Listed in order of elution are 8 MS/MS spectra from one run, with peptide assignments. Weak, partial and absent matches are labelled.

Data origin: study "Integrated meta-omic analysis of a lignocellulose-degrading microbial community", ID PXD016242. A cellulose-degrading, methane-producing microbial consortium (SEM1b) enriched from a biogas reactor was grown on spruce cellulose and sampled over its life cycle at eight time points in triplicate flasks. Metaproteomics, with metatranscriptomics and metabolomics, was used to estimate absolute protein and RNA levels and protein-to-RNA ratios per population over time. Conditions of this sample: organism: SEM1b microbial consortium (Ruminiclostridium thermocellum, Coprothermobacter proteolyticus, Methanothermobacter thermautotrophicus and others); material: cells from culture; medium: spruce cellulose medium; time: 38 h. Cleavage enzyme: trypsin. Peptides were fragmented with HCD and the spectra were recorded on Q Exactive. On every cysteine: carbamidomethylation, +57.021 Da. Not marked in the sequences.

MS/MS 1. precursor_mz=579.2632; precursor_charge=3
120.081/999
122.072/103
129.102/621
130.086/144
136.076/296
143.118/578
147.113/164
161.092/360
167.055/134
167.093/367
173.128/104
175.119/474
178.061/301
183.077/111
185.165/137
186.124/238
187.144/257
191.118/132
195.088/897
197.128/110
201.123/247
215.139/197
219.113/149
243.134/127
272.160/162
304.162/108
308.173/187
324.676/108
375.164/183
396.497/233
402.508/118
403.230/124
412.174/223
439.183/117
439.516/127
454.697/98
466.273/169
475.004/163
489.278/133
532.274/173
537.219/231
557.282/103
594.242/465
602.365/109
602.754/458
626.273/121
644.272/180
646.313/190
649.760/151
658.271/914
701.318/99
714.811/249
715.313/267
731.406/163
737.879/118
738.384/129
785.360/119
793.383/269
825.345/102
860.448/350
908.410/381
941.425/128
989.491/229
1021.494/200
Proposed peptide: TREDHADTM[Oxidation]NQLFAA
Posterior probability: 80%
Ion assignments:
immonium F 120.081
y2 161.092
b8-H2O^2+ 454.697
y5-NH3 532.274
b9^2+ 537.219
b10^2+ 594.242
y6-NH3 646.313
b11-NH3^2+ 649.760
b11^2+ 658.271
b12^2+ 714.811
b12^2+ isotope 715.313
b7 825.345

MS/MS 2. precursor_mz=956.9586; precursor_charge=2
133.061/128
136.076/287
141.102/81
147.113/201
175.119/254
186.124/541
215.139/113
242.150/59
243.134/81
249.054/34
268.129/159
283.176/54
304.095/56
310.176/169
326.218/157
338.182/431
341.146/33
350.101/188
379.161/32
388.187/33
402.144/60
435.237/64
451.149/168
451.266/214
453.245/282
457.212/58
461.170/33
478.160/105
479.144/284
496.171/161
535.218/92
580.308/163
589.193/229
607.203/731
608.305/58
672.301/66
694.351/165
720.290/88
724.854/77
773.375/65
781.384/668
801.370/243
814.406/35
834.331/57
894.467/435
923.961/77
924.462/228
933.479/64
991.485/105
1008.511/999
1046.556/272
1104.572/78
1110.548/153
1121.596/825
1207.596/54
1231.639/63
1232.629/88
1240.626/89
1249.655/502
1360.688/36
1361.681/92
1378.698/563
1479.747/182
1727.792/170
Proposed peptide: none found

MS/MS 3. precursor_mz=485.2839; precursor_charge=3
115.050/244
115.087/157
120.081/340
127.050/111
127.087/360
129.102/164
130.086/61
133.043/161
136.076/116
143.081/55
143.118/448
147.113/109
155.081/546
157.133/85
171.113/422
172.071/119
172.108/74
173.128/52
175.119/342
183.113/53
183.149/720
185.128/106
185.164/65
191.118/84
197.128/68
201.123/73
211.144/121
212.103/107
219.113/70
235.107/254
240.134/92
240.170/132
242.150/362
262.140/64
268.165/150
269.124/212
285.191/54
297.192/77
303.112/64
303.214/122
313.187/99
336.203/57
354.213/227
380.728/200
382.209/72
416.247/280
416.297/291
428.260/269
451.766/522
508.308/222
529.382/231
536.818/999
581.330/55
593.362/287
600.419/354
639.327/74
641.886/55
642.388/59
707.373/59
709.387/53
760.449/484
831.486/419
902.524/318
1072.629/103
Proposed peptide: GGGPIGIAACAILKR
Posterior probability: 90%
Alternative assignments: GGGPIGLAACAILKR 5%
I/L variants: identical fragment masses.
Formula: C63H112N20O17S
Precursor mass error: +4.4 ppm
Order not shown by the fragments: none
Ion assignments under the best match:
b2 115.050
AA-CO internal 115.087
GP-CO internal 127.087
immonium C(cam) 133.043
AA internal 143.081
IG-CO internal 143.118
GP internal 155.081
IA-CO internal 157.133
IG internal 171.113
b3 172.071
y1 175.119
PI-CO internal 183.149
IA internal 185.128
PI internal 211.144
GGP internal 212.103
GIA internal 242.150
GPI internal 268.165
b4 269.124
AAC internal 303.112
y2 303.214
GIAA internal 313.187
a5 354.213
y6^2+ 380.728
b5 382.209
y7^2+ 416.247
y3 416.297
y12^3+ 428.260
y8^2+ 451.766
y9^2+ 508.308
y4 529.382
y10^2+ 536.818
y11^2+ 593.362
y5 600.419
y12^2+ 641.886
y12^2+ isotope 642.388
y6 760.449
y7 831.486
y8 902.524
y10 1072.629

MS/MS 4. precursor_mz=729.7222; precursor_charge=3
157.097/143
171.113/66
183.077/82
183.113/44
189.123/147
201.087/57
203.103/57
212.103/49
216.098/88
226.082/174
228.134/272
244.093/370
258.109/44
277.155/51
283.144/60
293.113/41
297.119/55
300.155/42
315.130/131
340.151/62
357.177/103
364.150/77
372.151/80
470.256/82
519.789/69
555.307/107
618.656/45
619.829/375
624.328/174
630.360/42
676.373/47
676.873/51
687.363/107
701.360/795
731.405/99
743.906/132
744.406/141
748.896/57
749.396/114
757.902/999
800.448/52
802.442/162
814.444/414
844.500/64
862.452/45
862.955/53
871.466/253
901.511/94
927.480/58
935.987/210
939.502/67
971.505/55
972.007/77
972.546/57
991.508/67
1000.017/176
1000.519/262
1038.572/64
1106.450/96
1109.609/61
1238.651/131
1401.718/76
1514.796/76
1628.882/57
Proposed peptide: KLNRPSNEVAEYLLNEAGVA
Posterior probability: 99%
Formula: C95H155N27O32
Precursor mass error: +5.3 ppm
Protein match: Aminotransferase (COPRO5265_1194, B5Y9Q5)
Organism: Coprothermobacter proteolyticus
Order not shown by the fragments: K1-E8, V19-A20
Ion assignments:
GV internal 157.097
y2-H2O 171.113
AE-H2O internal 183.077
y2 189.123
AE internal 201.087
NE-CO internal 216.098
NE-H2O internal 226.082
y3-H2O 228.134
NE internal 244.093
EAG internal 258.109
YL internal 277.155
EY internal 293.113
NEA-H2O internal 297.119
EVA internal 300.155
NEA internal 315.130
LNE internal 357.177
AEY internal 364.150
NEAG internal 372.151
b8^2+ 470.256
b9^2+ 519.789
b10^2+ 555.307
b11^2+ 619.829
b12^2+ 701.360
b13-H2O^2+ 748.896
b13-NH3^2+ 749.396
b13^2+ 757.902
b14^2+ 814.444
b15-NH3^2+ 862.955
b15^2+ 871.466
b16-NH3^2+ 927.480
b16^2+ 935.987
b8 939.502
b17^2+ 971.505
b17^2+ isotope 972.007
b18-NH3^2+ 991.508
b18^2+ 1000.017
b18^2+ isotope 1000.519
b9 1038.572
b10 1109.609
b11 1238.651
b12 1401.718
b13 1514.796

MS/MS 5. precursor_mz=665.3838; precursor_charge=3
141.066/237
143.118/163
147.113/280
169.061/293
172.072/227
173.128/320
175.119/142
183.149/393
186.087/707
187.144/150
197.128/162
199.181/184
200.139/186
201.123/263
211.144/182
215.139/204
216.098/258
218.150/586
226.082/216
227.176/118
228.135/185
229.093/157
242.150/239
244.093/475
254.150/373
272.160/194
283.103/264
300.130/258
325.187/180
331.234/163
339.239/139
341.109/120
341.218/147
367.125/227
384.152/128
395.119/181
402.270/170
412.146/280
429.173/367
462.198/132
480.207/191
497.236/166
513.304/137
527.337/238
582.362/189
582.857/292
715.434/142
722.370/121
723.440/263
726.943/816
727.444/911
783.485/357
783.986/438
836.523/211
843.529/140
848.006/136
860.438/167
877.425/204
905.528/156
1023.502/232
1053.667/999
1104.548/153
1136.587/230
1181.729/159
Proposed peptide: ANNEIGTIQPIKELAAIAK
Posterior probability: 99%
Formula: C88H152N24O28
Precursor mass error: +4.4 ppm
Protein match: Cysteine desulfurase IscS (iscS1, L7VQR6)
Organism: Thermoclostridium stercorarium
Order not shown by the fragments: A1-N2, G6-I8, P10-I11, E13-A15
Ion assignments:
y1 147.113
b2-NH3 169.061
PI-CO internal 183.149
b2 186.087
TI-CO internal 187.144
TI-H2O internal 197.128
y2-H2O 200.139
y2-NH3 201.123
PI internal 211.144
TI internal 215.139
NE-CO internal 216.098
y2 218.150
NE-H2O internal 226.082
NN internal 229.093
IQ internal 242.150
NE internal 244.093
IGT-H2O internal 254.150
IGT internal 272.160
b3-NH3 283.103
b3 300.130
y3 331.234
PIK internal 339.239
y4 402.270
b4-NH3 412.146
b4 429.173
y10^2+ 527.337
y11-H2O^2+ 582.362
y11-NH3^2+ 582.857
y7 715.434
y14^2+ 726.943
y14^2+ isotope 727.444
y15^2+ 783.485
y15^2+ isotope 783.986
y8 843.529
y16^2+ 848.006
y10 1053.667
y11 1181.729

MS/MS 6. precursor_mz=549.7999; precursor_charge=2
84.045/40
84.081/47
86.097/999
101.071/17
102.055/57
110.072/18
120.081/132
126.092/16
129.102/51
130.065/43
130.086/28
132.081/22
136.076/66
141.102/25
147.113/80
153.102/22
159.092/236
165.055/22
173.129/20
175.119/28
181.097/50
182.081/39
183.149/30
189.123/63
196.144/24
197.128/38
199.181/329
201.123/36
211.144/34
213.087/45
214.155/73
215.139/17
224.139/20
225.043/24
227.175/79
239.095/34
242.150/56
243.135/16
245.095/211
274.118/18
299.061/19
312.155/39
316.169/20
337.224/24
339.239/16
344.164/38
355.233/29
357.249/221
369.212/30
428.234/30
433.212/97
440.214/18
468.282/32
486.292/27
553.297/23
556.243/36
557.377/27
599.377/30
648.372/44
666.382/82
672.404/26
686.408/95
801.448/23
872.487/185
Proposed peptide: QILPDVPM[Oxidation]VA
Posterior probability: 40%
Ion assignments:
immonium Q-NH3 84.045
immonium L/I 86.097
a1 101.071
y2 189.123
a2 214.155
b2-H2O 224.139
b2 242.150
PDV internal 312.155
b3-H2O 337.224
VPM[Oxidation] internal 344.164
b3 355.233
y4-CH4SO 369.212
y4 433.212
y5-CH4SO 468.282
PDVPM[Oxidation] internal 556.243
b6-H2O 648.372
b6 666.382

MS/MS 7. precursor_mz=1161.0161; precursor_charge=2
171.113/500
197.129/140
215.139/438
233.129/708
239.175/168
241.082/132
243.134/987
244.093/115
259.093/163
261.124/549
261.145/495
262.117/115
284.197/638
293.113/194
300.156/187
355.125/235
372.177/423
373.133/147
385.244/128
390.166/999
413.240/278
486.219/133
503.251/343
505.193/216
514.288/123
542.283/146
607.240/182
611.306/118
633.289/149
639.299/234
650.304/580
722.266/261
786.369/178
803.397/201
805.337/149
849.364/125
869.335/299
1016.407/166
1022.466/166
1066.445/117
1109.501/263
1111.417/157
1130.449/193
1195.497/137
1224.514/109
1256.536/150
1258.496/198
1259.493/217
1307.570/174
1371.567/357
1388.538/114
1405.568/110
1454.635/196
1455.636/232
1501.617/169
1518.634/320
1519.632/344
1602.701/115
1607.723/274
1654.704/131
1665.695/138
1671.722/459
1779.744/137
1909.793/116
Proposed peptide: GILEENFFDM[Oxidation]SKEDPYELE
Posterior probability: 99%
Formula: C103H149N21O38S
Precursor mass error: +3.6 ppm
Protein match: Pyrophosphate--fructose 6-phosphate 1-phosphotransferase (pfp, A3DCA6)
Organism: Acetivibrio thermocellus
Order not shown by the fragments: G1-I2, K12-D14, P15-E17, L18-E19
Ion assignments:
b2 171.113
PY-CO internal 233.129
EE-H2O internal 241.082
y2-H2O 243.134
EN internal 244.093
EE internal 259.093
PY internal 261.124
y2 261.145
NF internal 262.117
b3 284.197
YE internal 293.113
EEN-H2O internal 355.125
y3-H2O 372.177
EEN internal 373.133
a4 385.244
PYE internal 390.166
b4 413.240
LEEN internal 486.219
PYEL internal 503.251
EDPY internal 505.193
a5 514.288
b5 542.283
b6-NH3 639.299
y5 650.304
b7-NH3 786.369
b7 803.397
y8 1022.466
y9 1109.501
b10-NH3 1195.497
y10 1256.536
y11-CH4SO 1307.570
y11 1371.567
y12-CH4SO 1454.635
y12-CH4SO isotope 1455.636
y12-NH3 1501.617
y12 1518.634
y12 isotope 1519.632
b14-CH4SO 1607.723
b14-NH3 1654.704
y13 1665.695
b14 1671.722
y14 1779.744

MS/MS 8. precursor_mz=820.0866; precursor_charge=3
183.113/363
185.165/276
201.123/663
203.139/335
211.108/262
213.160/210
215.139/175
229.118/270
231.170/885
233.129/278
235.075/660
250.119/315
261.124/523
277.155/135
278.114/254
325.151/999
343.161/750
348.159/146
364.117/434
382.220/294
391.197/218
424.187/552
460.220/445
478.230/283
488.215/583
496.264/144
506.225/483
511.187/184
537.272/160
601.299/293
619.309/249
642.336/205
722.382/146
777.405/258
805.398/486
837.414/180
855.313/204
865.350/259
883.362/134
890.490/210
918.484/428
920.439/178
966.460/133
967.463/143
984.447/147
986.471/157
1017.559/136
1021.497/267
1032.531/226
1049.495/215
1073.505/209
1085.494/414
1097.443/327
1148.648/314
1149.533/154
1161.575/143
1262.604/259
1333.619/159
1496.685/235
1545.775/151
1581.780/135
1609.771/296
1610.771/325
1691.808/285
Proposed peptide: EVNYLSM[Oxidation]LTENPQRPYYLVL
Posterior probability: 90%
Formula: C112H172N26O34S
Precursor mass error: +5.3 ppm
Protein match: Phosphoglycerate kinase (pgk, B5Y8I0)
Organism: Coprothermobacter proteolyticus
Order not shown by the fragments: E1-V2, S6-L8, T9-N11, P12-R14, P15-L18, V19-L20
Ion assignments:
a2 201.123
b2-H2O 211.108
y2-H2O 213.160
b2 229.118
y2 231.170
b3-H2O 325.151
b3 343.161
LSM[Oxidation] internal 348.159
PQR internal 382.220
NYL internal 391.197
PYY internal 424.187
a4 478.230
b4-H2O 488.215
NPQR internal 496.264
b4 506.225
PYYL internal 537.272
b5-H2O 601.299
b5 619.309
PQRPY internal 642.336
PQRPYY internal 805.398
b8 966.460
b16-H2O^2+ 967.463
b9-H2O 1049.495
y9 1148.648
b14 1691.808